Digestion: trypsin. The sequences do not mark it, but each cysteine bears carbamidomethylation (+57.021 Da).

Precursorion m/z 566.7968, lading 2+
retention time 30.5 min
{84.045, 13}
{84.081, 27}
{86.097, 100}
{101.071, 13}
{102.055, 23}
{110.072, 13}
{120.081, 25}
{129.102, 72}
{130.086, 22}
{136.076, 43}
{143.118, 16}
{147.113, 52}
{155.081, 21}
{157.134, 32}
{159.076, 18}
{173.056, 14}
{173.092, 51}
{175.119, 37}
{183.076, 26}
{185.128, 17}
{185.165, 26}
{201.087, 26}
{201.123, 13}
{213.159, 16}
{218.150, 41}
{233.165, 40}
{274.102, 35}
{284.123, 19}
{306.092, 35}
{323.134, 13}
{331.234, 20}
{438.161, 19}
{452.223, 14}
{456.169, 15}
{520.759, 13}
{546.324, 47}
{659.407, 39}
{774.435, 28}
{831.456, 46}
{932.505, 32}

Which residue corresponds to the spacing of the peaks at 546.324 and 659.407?
A residue mass of 113.084, that of leucine or isoleucine (L/I), matches the observed gap of 113.083.

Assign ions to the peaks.
mz,ion
147.11,y1 +K
218.15,y2 +A
331.23,y3 +I
546.32,y5 +SQ
659.41,y6 +L
774.44,y7 +D
831.46,y8 +G
932.51,y9 +T
201.09,b2 +EA
129.10,y1-18
130.09,y1-17
201.12,y2-17
183.08,b2-18
284.12,b3-18
456.17,b5-18
102.06,a1
173.09,a2
157.13,int(IA-28)
159.08,int(TG)
173.06,int(GD)
185.13,int(IA)
274.10,int(TGD)
84.05,Imm-E-18
84.08,Imm-K-17
86.10,Imm-L/I
101.07,Imm-Q

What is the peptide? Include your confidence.
1. EATGDLSQIAK (prob. 99%)

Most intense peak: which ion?
mz=86.097; ion=Imm-L/I; description=the immonium ion of leucine or isoleucine